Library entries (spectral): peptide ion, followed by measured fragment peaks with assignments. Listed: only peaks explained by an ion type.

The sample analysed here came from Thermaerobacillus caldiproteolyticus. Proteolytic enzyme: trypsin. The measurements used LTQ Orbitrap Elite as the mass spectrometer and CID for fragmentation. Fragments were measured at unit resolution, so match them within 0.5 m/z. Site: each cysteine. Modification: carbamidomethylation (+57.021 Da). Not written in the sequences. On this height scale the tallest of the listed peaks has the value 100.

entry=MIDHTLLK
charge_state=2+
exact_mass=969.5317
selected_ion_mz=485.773
| Product m/z | abundance (%) | assignment |
| :-: | :-: | :-: |
| 147.0 | 3 | y1 |
| 217.1 | 16 | a2 |
| 245.1 | 4 | b2 |
| 260.2 | 2 | y2 |
| 360.1 | 4 | b3 |
| 373.3 | 2 | y3 |
| 420.2 | 3 | y7^2 |
| 474.4 | 2 | y4 |
| 477.2 | 100 | prec-H2O^2 |
| 611.4 | 6 | y5 |
| 711.4 | 3 | b6 |
| 712.5 | 2 | b6 M+1 |
| 726.4 | 34 | y6 |
| 727.4 | 11 | y6 M+1 |
| 824.4 | 7 | b7 |
| 825.4 | 4 | b7 M+1 |
| 839.5 | 6 | y7 |
| 840.5 | 3 | y7 M+1 |
END
Match confidence: secure, 99%

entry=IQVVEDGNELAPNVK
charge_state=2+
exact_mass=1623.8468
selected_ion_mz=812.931
| Product m/z | abundance (%) | assignment |
| :-: | :-: | :-: |
| 242.1 | 5 | b2 |
| 341.1 | 10 | b3 |
| 360.3 | 3 | y3 |
| 457.2 | 100 | y4 |
| 458.2 | 17 | y4 M+1 |
| 528.3 | 41 | y5 |
| 529.3 | 6 | y5 M+1 |
| 569.3 | 4 | b5 |
| 641.4 | 13 | y6 |
| 684.4 | 6 | b6 |
| 770.3 | 5 | y7 |
| 855.4 | 4 | b8 |
| 941.6 | 12 | y9 |
| 942.5 | 4 | y9 M+1 |
| 984.5 | 7 | b9 |
| 985.6 | 2 | b9 M+1 |
| 1056.5 | 22 | y10 |
| 1079.5 | 7 | b10-H2O |
| 1080.5 | 8 | b10-NH3 |
| 1081.6 | 4 | b10-NH3 M+1 |
| 1097.6 | 25 | b10 |
| 1098.7 | 9 | b10 M+1 |
| 1140.5 | 2 | a11 |
| 1150.6 | 10 | b11-H2O |
| 1151.5 | 23 | b11-NH3 |
| 1152.6 | 4 | b11-NH3 M+1 |
| 1167.6 | 3 | y11-H2O |
| 1168.6 | 69 | b11 |
| 1169.6 | 21 | b11 M+1 |
| 1185.6 | 28 | y11 |
| 1186.6 | 10 | y11 M+1 |
| 1284.6 | 24 | y12 |
| 1285.7 | 10 | y12 M+1 |
| 1365.6 | 2 | y13-H2O |
| 1379.7 | 2 | b13 |
| 1383.7 | 19 | y13 |
| 1384.7 | 12 | y13 M+1 |
| 1478.8 | 7 | b14 |
| 1479.8 | 7 | b14 M+1 |
END
Match confidence: secure, 99%

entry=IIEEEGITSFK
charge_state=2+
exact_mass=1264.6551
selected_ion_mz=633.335
| Product m/z | abundance (%) | assignment |
| :-: | :-: | :-: |
| 199.3 | 7 | a2 |
| 482.2 | 16 | y4 |
| 520.3 | 100 | y9^2 |
| 597.3 | 7 | b5-NH3 |
| 614.3 | 18 | b5 |
| 624.3 | 81 | prec-H2O^2 |
| 652.4 | 14 | y6 |
| 781.4 | 12 | y7 |
| 910.4 | 15 | y8 |
| 1039.5 | 64 | y9 |
| 1040.4 | 18 | y9 M+1 |
END
Match confidence: secure, 99%